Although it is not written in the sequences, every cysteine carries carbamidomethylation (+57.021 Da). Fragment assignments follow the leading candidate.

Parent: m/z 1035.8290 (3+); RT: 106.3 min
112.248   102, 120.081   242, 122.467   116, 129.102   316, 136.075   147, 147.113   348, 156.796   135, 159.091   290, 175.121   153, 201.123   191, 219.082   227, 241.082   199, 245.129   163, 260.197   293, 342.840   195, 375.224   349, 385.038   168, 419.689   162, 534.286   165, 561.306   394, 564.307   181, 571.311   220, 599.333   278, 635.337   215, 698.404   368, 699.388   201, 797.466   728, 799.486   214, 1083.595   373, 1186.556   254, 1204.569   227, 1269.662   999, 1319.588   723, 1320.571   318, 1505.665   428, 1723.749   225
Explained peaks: 147.113 y1 +K, 260.197 y2 +L, 375.224 y3 +D, 561.306 y4 +W, 1204.569 y9, 1319.588 y10 +D, 1505.665 y11 +W, 1723.749 y13 +AM[Oxidation], 599.333 b5, 698.404 b6 +V, 797.466 b7 +V, 1083.595 b10 +NTA, 1269.662 b12 +GE, 635.337 b12(2+), 129.102 y1-H2O, 1186.556 y9-H2O, 219.082 int. AM[Oxidation], 159.091 immonium W
First choice: KGNLWVVNTAGEIAM[Oxidation]WDEEEQQWDLK
Match confidence: 99%
Mods: oxidation on M15; Intensity explained: 68%; Backbone bonds with an ion: 13 of 25; Source protein: Uncharacterized protein (TGME49_232130, A0A125YLA3); Taxon: Toxoplasma gondii; Order taken from the database: K1-W5, N8-A10, G11-E12, A14-M15, E18-Q22

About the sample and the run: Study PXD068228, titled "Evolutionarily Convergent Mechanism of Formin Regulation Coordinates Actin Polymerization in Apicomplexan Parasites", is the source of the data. The sample was obtained from Toxoplasma gondii ME49. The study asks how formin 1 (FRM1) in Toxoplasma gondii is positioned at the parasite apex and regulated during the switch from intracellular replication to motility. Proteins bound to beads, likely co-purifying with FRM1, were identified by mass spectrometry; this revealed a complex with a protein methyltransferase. Conditions of this sample: strain: ME49; extract: in-gel tryptic digest. The sample was digested using trypsin. Instrument = Orbitrap Eclipse.